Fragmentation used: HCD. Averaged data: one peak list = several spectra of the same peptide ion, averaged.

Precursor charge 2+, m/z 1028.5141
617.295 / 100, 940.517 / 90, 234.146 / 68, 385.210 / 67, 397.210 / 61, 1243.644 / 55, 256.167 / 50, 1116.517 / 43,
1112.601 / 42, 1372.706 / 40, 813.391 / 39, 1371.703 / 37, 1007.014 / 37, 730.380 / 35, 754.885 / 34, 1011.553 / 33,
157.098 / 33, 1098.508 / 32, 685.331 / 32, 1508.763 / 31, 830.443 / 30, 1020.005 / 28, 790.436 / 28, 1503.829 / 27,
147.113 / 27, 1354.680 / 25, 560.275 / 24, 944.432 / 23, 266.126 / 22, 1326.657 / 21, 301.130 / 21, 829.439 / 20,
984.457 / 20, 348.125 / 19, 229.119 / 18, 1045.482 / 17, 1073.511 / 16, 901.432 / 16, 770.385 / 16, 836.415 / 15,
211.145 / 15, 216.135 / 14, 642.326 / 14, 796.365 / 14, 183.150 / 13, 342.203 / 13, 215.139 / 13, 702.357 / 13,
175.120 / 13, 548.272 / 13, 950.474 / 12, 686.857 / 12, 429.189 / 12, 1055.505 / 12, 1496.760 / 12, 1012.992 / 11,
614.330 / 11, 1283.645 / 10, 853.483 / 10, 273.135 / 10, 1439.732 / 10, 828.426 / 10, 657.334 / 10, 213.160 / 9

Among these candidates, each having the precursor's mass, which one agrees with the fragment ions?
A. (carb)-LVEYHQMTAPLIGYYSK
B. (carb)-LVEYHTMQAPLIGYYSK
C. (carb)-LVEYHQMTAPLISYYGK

A, peptide (carb)-LVEYHQMTAPLIGYYSK.

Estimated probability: 0.99
Labelled peaks:
y1	147.113
b1	157.098
PL-CO internal	183.150
PL internal	211.145
y2-H2O	216.135
VE internal	229.119
y2	234.146
b2	256.167
HQ internal	266.126
YH-CO internal	273.135
YH internal	301.130
b3	385.210
y3	397.210
YHQ internal	429.189
b4	548.272
y4	560.275
y5	617.295
a5	657.334
b5	685.331
y6	730.380
y13^2	754.885
b6-NH3	796.365
b6	813.391
y14^2	836.415
y8	940.517
b7	944.432
y16^2	950.474
y9	1011.553
precursor-NH3^2	1020.005
b8	1045.482
b9-H2O	1098.508
y10	1112.601
b9	1116.517
y11	1243.644
b11	1326.657
y12-NH3	1354.680
y12	1371.703
y12 13C	1372.706
b12	1439.732
b13	1496.760
y13	1508.763